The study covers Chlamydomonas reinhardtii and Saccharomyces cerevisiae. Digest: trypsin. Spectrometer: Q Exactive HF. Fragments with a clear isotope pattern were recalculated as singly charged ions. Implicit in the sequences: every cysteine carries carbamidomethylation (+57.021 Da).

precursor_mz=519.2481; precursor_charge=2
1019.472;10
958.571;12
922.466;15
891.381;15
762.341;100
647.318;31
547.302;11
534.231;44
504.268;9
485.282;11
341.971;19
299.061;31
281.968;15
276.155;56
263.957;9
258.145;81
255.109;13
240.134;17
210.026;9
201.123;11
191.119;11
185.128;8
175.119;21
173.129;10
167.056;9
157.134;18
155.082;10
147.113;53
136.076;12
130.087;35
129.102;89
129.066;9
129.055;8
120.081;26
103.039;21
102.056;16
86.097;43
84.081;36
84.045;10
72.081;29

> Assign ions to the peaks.
147.113: y1 +K
276.155: y2 +E
504.268: y4 +ID
922.466: y7 +RFD
534.231: b4
647.318: b5 +I
762.341: b6 +D
891.381: b7 +E
129.102: y1-H2O
130.087: y1-NH3
258.145: y2-H2O
255.109: b2-NH3
84.045: immonium E-H2O
84.081: immonium K-NH3
86.097: immonium L/I
102.056: immonium E
120.081: immonium F

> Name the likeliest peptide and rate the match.
- DRFDIDEK [0.99]

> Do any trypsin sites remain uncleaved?
missed=1; after R2.